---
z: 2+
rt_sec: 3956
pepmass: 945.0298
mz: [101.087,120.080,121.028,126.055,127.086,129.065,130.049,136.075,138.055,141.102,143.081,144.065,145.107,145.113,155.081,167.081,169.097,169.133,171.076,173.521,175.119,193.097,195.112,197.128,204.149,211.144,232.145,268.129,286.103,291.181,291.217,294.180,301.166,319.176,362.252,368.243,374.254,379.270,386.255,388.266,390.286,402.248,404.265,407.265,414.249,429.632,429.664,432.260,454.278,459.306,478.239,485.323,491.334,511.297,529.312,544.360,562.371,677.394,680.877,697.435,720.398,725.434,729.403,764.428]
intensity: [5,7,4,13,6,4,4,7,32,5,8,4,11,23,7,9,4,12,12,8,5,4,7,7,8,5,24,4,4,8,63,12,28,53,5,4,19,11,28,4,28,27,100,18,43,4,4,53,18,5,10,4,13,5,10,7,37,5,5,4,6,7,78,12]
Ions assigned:
291.217: y1 +K[+144.1021]
390.286: y2 +V
491.334: y3 +T
562.371: y4 +A
677.394: y5 +D
764.428: y6 +S
680.877: y12^2+
729.403: y13^2+ +P
232.145: b1 +[+144.1021]-S
319.176: b2 +S
432.260: b3 +L
529.312: b4 +P
725.434: b6 +PV
544.360: y4-H2O
720.398: y13-H2O^2+
301.166: b2-H2O
414.249: b3-H2O
511.297: b4-H2O
204.149: a1
291.181: a2
404.265: a3
169.133: int(PV-CO)
195.112: int(PP)
197.128: int(PV)
211.144: int(LP)
407.265: int(LPPV)
ID: [+144.1021]-SSLPPVLGTESDATVK[+144.1021]
Confidence: 99%
Lower-ranked matches: nothing close
PTMs: an iTRAQ 4-plex tag on the N-terminus and an iTRAQ 4-plex tag on K16
Chemical formula: C77[13C]6H141N19[15N]2O28
Monoisotopic mass: 1888.0397 Da
Precursor error: +2.8 ppm
Explained intensity: 65%
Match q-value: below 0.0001
Organism: Homo sapiens
Observed mass: 1888.045 Da

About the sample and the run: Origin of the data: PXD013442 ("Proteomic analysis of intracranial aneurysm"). Species: Homo sapiens. The sample: material: brain vessel tissue; groups in itraq mix: control and three intracranial aneurysm subgroups (pooled). Proteins were cut into peptides with trypsin. These are HCD spectra acquired on LTQ Orbitrap.